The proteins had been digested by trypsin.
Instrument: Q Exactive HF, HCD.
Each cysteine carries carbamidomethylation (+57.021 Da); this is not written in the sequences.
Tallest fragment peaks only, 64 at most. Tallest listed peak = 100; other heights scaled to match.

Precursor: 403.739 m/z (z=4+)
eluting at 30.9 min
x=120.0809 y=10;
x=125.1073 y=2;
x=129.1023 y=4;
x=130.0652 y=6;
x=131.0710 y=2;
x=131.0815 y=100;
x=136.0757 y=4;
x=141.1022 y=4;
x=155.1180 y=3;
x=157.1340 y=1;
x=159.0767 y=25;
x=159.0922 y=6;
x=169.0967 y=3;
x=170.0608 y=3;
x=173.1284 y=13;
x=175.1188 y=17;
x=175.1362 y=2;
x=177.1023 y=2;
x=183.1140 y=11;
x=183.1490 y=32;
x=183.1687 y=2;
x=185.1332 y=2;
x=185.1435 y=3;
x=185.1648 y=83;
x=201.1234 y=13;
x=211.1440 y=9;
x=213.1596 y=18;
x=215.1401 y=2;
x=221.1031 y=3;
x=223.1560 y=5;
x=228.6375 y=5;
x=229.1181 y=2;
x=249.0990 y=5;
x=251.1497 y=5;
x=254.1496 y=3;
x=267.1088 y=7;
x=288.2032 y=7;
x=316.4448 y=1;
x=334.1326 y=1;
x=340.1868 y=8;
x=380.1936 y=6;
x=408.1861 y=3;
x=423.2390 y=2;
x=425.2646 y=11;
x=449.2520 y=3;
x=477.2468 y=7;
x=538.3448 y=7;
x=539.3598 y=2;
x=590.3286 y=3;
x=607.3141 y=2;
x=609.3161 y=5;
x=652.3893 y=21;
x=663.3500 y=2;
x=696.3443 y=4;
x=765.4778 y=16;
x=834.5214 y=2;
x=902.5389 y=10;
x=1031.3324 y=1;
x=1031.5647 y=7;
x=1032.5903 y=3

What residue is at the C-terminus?
Arginine [R].

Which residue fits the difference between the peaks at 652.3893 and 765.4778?
That is a gap of 113.0885, so it matches leucine or isoleucine (L/I) (residue mass 113.0841).

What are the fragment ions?
185.16,a2
652.39,y5
213.16,b2
175.12,y1
765.48,y6
425.26,y3
902.54,y7
340.19,int(PLE)
1031.56,y8
538.34,y4
477.25,int(PLEH)
288.20,y2
380.19,int(LEH)
590.33,int(PLEHI)

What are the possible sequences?
- VLSAPLEHINLHIR	high

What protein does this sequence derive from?
alpha-glucosidase (SI, A0A8V0X7U5), residues 1657 to 1670.